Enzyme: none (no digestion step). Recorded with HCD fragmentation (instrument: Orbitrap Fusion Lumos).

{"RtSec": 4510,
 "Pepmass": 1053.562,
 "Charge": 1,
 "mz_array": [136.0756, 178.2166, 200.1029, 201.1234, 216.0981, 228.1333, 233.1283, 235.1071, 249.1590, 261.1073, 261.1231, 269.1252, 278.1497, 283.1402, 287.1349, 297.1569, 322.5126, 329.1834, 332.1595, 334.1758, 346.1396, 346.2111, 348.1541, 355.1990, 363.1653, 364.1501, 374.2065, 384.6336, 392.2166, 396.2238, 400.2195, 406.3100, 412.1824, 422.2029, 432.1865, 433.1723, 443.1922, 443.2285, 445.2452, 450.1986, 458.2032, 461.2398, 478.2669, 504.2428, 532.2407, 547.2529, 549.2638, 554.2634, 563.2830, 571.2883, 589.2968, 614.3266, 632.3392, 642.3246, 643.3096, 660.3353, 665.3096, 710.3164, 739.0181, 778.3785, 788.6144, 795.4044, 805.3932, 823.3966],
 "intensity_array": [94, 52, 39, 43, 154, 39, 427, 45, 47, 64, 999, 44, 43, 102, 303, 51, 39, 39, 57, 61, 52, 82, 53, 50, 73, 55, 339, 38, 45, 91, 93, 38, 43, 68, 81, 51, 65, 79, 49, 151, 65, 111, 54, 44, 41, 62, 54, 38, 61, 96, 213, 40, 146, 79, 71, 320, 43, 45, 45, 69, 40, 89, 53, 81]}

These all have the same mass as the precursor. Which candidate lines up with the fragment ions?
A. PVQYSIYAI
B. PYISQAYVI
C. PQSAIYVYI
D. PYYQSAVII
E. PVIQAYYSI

Option B: PYISQAYVI.

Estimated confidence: 99%
Assignments: b2 at 261.1231, b3 at 374.2065, b4 at 461.2398, b5 at 589.2968, b6 at 660.3353, b7 at 823.3966, b4-H2O at 443.2285, b5-H2O at 571.2883, b6-H2O at 642.3246, b6-NH3 at 643.3096, b7-H2O at 805.3932, a2 at 233.1283, a3 at 346.2111, a6 at 632.3392, a7 at 795.4044, internal QA at 200.1029, internal IS at 201.1234, internal SQ at 216.0981, internal AY at 235.1071, internal SQA-H2O at 269.1252, internal SQA at 287.1349, internal ISQ at 329.1834, internal AYV at 334.1758, internal QAY at 363.1653, internal ISQA at 400.2195, internal SQAY at 450.1986, imm Y at 136.0756